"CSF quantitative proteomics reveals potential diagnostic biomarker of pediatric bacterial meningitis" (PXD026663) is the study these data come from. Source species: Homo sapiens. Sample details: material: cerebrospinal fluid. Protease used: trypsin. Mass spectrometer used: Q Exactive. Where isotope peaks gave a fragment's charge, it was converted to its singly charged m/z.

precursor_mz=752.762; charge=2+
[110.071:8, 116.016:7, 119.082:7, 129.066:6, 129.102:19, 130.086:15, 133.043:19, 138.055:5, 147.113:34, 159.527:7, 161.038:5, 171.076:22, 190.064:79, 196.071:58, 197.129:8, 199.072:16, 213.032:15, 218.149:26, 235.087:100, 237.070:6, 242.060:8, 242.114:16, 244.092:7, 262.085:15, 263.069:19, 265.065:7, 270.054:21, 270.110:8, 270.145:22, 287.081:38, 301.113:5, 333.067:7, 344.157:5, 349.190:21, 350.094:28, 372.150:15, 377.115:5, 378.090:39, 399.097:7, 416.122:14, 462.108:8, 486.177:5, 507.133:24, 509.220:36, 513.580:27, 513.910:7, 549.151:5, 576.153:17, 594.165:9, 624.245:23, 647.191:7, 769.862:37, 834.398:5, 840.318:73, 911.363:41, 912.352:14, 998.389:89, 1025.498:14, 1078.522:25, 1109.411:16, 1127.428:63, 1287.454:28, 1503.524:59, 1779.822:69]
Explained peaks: 147.113 = y1 +K; 218.149 = y2 +A; 349.190 = y3 +M; 509.220 = y4 +C[Carbamidomethyl]; 624.245 = y5 +D; 840.318 = y7 +SE; 911.363 = y8 +A; 998.389 = y9 +S; 1127.428 = y10 +E; 1287.454 = y11 +C[Carbamidomethyl]; 378.090 = b2 +[Carbamidomethyl]-C[Carbamidomethyl]C[Carbamidomethyl]; 507.133 = b3 +E; 594.165 = b4 +S; 129.102 = y1-H2O; 130.086 = y1-NH3; 1109.411 = y10-H2O; 576.153 = b4-H2O; 647.191 = b5-H2O; 190.064 = a1; 350.094 = a2; 377.115 = internal C[Carbamidomethyl]ES; 133.043 = imm. C(cam)
Rank 1: [Carbamidomethyl]-C[Carbamidomethyl]C[Carbamidomethyl]ESASEDC[Carbamidomethyl]MAK (prob. 90%)
PTMs: carbamidomethylation on the N-terminus, carbamidomethylation on C1, carbamidomethylation on C2 and carbamidomethylation on C9 | Chemical formula: C54H89N17O25S4 | Calculated mass: 1503.5098 Da | Source protein: Vitamin D-binding protein (GC, P02774) | Residues: 265-276 | Species: Homo sapiens